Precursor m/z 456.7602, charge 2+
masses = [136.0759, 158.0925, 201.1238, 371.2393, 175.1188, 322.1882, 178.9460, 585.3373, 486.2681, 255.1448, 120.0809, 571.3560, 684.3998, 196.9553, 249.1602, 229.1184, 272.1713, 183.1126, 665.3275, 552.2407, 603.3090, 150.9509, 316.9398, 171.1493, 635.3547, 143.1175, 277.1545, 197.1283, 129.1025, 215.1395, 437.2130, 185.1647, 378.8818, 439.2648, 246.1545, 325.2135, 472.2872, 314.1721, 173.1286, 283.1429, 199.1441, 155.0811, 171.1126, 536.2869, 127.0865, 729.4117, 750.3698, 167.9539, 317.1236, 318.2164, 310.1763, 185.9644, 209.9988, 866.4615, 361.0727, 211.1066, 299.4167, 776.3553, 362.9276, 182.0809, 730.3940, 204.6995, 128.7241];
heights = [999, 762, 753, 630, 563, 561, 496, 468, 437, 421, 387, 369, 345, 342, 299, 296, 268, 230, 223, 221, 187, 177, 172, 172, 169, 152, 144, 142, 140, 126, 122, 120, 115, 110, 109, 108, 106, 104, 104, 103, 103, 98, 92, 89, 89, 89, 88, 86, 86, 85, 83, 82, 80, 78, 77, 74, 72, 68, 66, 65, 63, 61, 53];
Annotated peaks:
175.1188,y1
272.1713,y2
371.2393,y3
486.2681,y4
585.3373,y5
684.3998,y6
229.1184,b2
158.0925,y1-NH3
255.1448,y2-NH3
211.1066,b2-H2O
310.1763,b3-H2O
201.1238,a2
314.1721,internal VVD
Peptide: EVVVDVPR
Reliability: secure, 99%
Modified residues: none | Elemental formula: C40H69N11O13 | Bond coverage: 6 of 7 | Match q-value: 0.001 | Source protein: ATPase AFG2 protein (PTSG_03785, F2U5D7) | Species: Salpingoeca rosetta

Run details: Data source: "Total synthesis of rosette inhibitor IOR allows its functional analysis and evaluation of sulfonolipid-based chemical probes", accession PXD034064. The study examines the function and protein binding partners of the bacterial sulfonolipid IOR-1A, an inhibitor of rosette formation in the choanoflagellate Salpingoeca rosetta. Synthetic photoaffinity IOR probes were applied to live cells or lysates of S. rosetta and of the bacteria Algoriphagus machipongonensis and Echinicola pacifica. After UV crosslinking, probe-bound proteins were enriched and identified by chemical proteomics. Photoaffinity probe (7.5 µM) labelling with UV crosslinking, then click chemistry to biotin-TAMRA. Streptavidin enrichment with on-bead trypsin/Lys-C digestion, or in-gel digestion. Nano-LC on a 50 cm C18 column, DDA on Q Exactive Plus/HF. Digest: trypsin.